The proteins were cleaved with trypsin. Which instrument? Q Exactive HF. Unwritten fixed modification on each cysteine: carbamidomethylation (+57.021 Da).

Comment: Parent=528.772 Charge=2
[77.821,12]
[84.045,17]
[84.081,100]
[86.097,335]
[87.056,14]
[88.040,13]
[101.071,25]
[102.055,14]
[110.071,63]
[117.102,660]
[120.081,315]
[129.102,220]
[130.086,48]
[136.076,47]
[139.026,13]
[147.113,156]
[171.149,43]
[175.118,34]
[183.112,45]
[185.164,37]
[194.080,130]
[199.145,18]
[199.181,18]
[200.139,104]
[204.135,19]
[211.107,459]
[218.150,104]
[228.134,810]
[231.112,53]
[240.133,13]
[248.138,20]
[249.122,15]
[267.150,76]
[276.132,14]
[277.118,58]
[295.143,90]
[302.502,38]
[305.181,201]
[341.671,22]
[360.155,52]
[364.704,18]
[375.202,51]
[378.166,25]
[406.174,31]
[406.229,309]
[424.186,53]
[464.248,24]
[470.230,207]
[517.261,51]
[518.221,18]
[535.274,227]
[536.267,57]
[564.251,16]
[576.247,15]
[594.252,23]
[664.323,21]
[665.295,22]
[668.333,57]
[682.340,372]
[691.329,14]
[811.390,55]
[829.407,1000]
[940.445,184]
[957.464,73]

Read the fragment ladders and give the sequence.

The precursor sits at m/z 528.772 with charge 2+, so the neutral mass is 1055.529 Da.

y ladder as read from the C-terminus, with water plus a proton (19.018) as the base:
y1 147.113: +128.095 = K
y2 218.150: +71.037 = A
y3 305.181: +87.031 = S
y4 406.229: +101.048 = T
y5 535.274: +129.045 = E
y6 682.340: +147.066 = F
y7 829.407: +147.067 = F
y8 957.464: +128.057 = Q
Gap from the last y ion to MH+: 99.07 = V

Reading from the N-terminal end, the b series starts at a proton (1.007):
b2 228.134: +227.127 = possibly A + R, or L/I + N, or Q + V
b3 375.202: +147.068 = F

The peptide assignment is VQFFETSAK, for which the calculated mass is 1055.529 Da.

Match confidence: very high
Assigned peaks:
84.045	E-H2O immonium
84.081	K-NH3 immonium
101.071	Q immonium
102.055	E immonium
120.081	F immonium
129.102	y1-H2O+
130.086	y1-NH3+
147.113	y1+
200.139	a2+
211.107	b2-NH3+
218.150	y2+
228.134	b2+
248.138	internal QF-CO
249.122	internal FE-CO
267.150	internal FF-CO
276.132	internal QF
277.118	internal FE
295.143	internal FF
305.181	y3+
341.671	y6++
360.155	internal FET-H2O
375.202	b3+
378.166	internal FET
406.174	internal FFE-H2O
406.229	y4+
424.186	internal FFE
470.230	y8-H2O++
517.261	y5-H2O+
535.274	y5+
664.323	y6-H2O+
682.340	y6+
811.390	y7-H2O+
829.407	y7+
940.445	y8-NH3+
957.464	y8+